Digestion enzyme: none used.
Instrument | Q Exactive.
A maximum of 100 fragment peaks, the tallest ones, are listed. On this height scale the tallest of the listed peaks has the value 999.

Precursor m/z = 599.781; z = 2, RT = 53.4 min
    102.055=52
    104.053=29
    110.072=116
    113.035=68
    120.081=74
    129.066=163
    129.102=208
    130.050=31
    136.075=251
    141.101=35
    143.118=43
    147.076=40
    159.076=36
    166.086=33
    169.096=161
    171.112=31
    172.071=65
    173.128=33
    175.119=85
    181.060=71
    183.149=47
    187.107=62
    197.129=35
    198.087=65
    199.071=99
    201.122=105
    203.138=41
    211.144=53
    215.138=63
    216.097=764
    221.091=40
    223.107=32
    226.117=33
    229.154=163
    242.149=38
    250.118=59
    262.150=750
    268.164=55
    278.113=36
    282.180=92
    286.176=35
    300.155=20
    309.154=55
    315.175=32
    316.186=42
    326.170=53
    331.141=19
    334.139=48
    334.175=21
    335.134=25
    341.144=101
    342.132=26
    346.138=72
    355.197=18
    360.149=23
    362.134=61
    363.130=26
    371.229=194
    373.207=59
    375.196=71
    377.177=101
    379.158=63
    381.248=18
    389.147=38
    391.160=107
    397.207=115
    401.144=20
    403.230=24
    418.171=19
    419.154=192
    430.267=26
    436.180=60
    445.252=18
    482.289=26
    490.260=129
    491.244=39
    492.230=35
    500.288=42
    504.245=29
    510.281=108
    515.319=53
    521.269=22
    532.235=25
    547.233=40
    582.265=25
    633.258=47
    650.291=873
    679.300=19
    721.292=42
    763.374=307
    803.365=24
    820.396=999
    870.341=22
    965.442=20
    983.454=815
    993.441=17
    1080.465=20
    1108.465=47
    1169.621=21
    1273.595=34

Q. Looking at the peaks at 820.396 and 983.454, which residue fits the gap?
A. Between the peaks lies a gap of 163.058, matching tyrosine (Y), for which the residue mass is 163.063.

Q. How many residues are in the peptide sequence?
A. It contains 10 residues.

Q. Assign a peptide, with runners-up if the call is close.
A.
1. TNYGIC[+57.0215]LDSR - secure

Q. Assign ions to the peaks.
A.
136.075,imm Y
143.118,GI-CO internal
171.112,GI internal
175.119,y1
198.087,b2-H2O
199.071,b2-NH3
216.097,b2
221.091,YG internal
250.118,NY-CO internal
262.150,y2
278.113,NY internal
331.141,GIC[+57.0215] internal
334.175,YGI internal
335.134,NYG internal
360.149,y3-NH3
362.134,b3-NH3
377.177,y3
379.158,b3
389.147,C[+57.0215]LD internal
418.171,b4-H2O
419.154,b4-NH3
436.180,b4
490.260,y4
492.230,y8 2+
532.235,b5-NH3
633.258,y5-NH3
650.291,y5
763.374,y6
803.365,y7-NH3
820.396,y7
965.442,y8-H2O
983.454,y8
1080.465,y9-NH3